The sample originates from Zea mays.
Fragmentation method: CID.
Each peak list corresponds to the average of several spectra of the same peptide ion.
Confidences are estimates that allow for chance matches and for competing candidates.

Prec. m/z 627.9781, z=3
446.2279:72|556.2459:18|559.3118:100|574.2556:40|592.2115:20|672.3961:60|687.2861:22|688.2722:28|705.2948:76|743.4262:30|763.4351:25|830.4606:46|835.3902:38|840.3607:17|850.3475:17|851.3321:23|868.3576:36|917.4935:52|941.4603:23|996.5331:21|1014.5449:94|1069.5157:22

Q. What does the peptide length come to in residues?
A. The peptide has 18 residues.

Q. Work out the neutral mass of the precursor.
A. Evaluating 3 × (m/z − 1.00728) gives 1880.912 Da.

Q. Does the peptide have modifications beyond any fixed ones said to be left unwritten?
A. No reportable modification.

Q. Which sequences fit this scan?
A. LGMGTNMYPSSALLGQNK
Confidence: 99%

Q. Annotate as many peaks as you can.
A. 446.2279: y4; 556.2459: b6-18; 559.3118: y5; 574.2556: b6; 672.3961: y6; 687.2861: b7-18; 688.2722: b7-17; 705.2948: b7; 743.4262: y7; 830.4606: y8; 840.3607: a8; 850.3475: b8-18; 851.3321: b8-17; 868.3576: b8; 917.4935: y9; 941.4603: precursor(2+); 996.5331: y10-18; 1014.5449: y10